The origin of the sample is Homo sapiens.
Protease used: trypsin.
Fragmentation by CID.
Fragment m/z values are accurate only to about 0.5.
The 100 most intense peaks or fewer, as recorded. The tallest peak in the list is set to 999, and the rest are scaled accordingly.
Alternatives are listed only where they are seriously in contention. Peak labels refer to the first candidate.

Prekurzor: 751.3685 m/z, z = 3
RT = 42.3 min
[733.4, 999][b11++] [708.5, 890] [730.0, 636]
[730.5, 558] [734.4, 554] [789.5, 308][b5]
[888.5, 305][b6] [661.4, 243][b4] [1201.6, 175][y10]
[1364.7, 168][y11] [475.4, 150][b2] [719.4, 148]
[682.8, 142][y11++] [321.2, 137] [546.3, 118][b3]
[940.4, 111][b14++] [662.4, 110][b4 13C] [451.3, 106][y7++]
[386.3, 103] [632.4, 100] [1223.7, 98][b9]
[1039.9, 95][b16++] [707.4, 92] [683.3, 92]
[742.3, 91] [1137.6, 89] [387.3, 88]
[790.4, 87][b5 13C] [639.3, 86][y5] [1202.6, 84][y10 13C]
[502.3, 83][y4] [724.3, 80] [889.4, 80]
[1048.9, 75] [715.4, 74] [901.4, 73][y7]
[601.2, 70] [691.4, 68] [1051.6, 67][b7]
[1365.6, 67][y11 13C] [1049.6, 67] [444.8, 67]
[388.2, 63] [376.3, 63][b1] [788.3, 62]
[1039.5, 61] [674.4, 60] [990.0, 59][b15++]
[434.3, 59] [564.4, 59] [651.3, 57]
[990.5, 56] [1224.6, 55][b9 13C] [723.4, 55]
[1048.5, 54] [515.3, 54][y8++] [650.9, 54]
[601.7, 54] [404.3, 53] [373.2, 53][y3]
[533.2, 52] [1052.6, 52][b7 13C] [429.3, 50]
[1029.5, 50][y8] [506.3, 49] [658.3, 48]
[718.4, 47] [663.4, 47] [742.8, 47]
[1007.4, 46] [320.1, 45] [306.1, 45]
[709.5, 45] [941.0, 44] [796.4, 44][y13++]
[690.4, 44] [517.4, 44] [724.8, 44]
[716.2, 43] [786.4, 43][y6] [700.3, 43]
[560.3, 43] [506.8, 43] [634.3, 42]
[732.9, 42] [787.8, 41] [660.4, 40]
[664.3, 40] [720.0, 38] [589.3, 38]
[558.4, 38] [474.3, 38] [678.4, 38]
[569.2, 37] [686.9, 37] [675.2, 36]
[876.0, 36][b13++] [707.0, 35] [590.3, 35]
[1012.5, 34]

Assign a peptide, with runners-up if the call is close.
(+304.21)-AVADQVYGDQDM(+15.99)HEVVR
How sure: firm